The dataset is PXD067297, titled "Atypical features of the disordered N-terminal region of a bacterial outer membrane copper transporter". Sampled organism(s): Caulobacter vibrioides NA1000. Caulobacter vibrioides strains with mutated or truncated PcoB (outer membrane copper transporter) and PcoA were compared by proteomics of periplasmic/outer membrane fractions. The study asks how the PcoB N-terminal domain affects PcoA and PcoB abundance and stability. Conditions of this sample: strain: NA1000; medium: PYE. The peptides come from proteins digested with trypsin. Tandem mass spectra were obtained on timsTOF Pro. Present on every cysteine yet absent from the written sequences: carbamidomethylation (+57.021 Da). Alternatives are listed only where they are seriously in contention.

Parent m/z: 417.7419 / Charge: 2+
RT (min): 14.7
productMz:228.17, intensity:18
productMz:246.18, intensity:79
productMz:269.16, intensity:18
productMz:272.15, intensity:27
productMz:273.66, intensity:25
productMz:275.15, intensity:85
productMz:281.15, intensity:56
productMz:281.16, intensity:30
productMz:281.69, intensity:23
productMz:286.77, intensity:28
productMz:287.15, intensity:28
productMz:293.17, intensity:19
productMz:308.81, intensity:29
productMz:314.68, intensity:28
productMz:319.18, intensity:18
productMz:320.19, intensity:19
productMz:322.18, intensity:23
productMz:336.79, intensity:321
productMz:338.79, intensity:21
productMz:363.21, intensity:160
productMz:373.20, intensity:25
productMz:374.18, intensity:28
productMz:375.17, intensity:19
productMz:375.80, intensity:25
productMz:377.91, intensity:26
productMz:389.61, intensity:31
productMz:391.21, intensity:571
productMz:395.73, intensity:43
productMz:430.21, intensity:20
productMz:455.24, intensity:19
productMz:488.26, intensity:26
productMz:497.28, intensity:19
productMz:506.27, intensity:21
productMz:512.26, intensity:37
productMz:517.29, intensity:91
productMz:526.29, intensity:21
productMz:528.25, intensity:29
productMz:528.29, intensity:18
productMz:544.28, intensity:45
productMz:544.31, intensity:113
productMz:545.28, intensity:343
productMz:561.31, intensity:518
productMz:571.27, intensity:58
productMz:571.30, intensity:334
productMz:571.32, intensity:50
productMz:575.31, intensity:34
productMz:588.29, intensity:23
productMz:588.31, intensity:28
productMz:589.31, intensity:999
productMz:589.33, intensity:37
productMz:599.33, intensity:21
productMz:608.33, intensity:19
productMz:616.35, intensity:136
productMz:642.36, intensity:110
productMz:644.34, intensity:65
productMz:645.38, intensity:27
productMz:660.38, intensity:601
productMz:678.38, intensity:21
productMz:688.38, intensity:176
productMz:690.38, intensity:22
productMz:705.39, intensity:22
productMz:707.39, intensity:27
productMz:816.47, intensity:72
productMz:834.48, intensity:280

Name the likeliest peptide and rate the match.
RYAPTVK (95%)

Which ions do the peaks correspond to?
246.18 [y2] | 678.38 [y6] | 391.21 [b3] | 488.26 [b4] | 589.31 [b5] | 688.38 [b6] | 228.17 [y2-H2O] | 660.38 [y6-H2O] | 373.20 [b3-H2O] | 374.18 [b3-NH3] | 571.30 [b5-H2O] | 363.21 [a3] | 561.31 [a5] | 834.48 [p]

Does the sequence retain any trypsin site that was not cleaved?
1, on the C-terminal side of R1.